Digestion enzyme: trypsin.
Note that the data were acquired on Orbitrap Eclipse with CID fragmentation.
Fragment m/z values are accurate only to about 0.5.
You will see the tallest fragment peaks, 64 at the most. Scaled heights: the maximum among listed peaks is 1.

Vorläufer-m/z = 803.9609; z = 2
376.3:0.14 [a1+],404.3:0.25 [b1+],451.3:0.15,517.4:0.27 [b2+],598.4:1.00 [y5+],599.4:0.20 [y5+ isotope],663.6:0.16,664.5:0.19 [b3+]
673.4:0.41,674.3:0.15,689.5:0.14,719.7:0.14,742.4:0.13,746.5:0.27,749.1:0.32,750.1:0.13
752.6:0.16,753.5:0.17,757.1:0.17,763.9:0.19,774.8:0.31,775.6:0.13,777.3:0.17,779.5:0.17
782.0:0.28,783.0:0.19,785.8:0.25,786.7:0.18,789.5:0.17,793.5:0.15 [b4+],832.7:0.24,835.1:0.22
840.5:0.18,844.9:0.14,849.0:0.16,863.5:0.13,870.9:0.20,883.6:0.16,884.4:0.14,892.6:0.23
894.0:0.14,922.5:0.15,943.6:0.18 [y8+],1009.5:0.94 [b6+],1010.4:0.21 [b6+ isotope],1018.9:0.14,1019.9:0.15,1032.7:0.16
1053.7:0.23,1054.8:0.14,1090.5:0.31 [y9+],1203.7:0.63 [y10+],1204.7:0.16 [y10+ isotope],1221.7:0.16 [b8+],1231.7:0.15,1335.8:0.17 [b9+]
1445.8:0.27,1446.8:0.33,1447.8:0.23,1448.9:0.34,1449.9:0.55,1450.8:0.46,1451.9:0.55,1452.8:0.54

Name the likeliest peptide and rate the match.
[+304.2071]-VLFETDLVNPR - 99%

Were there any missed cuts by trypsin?
None present.